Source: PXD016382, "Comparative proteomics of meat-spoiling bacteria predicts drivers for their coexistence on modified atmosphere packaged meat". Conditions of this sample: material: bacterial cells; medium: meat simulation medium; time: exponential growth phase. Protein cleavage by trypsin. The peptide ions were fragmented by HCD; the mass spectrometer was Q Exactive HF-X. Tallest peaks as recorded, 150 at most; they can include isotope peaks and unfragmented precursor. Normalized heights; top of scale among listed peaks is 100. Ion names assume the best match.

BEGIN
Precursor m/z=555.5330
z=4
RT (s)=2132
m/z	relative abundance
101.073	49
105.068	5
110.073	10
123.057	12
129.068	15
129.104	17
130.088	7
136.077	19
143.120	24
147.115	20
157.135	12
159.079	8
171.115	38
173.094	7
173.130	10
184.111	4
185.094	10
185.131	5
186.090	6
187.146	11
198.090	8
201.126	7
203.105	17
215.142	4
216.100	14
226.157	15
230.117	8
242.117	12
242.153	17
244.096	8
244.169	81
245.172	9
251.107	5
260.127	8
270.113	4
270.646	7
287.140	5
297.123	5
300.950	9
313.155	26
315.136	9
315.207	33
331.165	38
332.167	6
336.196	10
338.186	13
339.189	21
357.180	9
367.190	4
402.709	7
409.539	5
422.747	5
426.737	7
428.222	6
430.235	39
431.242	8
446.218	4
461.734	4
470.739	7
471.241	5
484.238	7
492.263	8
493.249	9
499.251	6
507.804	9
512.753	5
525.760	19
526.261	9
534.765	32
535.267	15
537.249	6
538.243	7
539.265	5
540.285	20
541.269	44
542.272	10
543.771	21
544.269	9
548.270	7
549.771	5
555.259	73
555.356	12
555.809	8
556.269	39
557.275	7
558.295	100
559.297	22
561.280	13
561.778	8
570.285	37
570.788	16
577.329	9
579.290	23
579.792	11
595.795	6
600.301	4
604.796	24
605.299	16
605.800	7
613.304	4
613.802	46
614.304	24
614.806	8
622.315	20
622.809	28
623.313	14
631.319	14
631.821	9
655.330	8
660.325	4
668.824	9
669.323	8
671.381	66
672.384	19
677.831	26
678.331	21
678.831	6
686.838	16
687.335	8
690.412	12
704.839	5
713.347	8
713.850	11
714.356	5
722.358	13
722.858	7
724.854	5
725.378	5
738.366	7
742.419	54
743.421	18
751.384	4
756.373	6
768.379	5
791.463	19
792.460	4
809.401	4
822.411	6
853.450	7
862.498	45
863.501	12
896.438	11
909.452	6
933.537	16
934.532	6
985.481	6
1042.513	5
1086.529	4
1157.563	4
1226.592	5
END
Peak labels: 147.115 is y1; 244.169 is y2; 315.207 is y3; 430.235 is y4; 558.295 is y5; 671.381 is y6; 336.196 is y6^2+; 742.419 is y7; 129.068 is b1; 186.090 is b2; 287.140 is b3; 129.104 is y1-18; 130.088 is y1-17; 226.157 is y2-18; 540.285 is y5-18; 541.269 is y5-17; 270.646 is y5-18^2+; 853.450 is y8-17; 426.737 is y8-18^2+; 822.411 is b16-18^2+; 101.073 is a1; 242.117 is int(TAS-18); 260.127 is int(TAS); 315.136 is int(QDA); 338.186 is int(TVH); 357.180 is int(LQD); 428.222 is int(ALQD); 471.241 is int(VHAY); 110.073 is Imm-H; 136.077 is Imm-Y; 245.172 is y2 M+1; 431.242 is y4 M+1; 542.272 is y5-17 M+1; 559.297 is y5 M+1; 672.384 is y6 M+1; 743.421 is y7 M+1
Top hit: [Carbamidomethyl]-AGTMTTVHAYTASQALQDAPK
Confidence in the match: 0.40
Could also be: AGTMTTVH[Carbamidomethyl]AYTASQALQDAPK (0.35); AGTM[Carbamidomethyl]TTVHAYTASQALQDAPK (0.05)
The peaks do not settle the modification site.
Measured neutral mass: 2218.103 Da